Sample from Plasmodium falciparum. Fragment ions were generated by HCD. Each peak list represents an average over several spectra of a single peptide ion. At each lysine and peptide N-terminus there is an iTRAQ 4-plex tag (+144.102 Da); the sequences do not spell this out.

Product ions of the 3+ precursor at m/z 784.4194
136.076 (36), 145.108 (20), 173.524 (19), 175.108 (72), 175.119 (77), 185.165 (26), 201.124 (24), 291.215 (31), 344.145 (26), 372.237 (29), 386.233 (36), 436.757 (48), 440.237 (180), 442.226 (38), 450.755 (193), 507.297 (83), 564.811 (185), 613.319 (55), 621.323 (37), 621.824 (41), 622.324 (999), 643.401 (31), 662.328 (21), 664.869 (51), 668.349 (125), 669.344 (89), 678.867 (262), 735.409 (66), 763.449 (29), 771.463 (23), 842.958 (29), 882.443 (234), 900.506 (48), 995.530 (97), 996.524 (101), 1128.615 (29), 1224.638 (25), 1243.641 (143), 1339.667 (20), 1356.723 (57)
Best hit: TRLQQELDDLLVDLDHQR - 0.99
Mods: only the fixed ones | Monoisotopic mass: 2350.2363 Da | Stretches of unproven order: T1-Q4, V12-D13, L14-D15, H16-Q17
Annotated peaks:
y(1) 175.119
y(3) 440.237
y(5) 668.349
y(7) 882.443
y(8) 995.530
b(4) 643.401
b(5) 771.463
b(5)++ 386.233
b(6) 900.506
b(6)++ 450.755
b(7)++ 507.297
b(8) 1128.615
b(8)++ 564.811
b(9) 1243.641
b(9)++ 622.324
b(10) 1356.723
b(10)++ 678.867
b(11)++ 735.409
b(9)-H2O++ 613.319
internal LDD 344.145
tag ion 145.108
y(5) isotope 669.344
y(8) isotope 996.524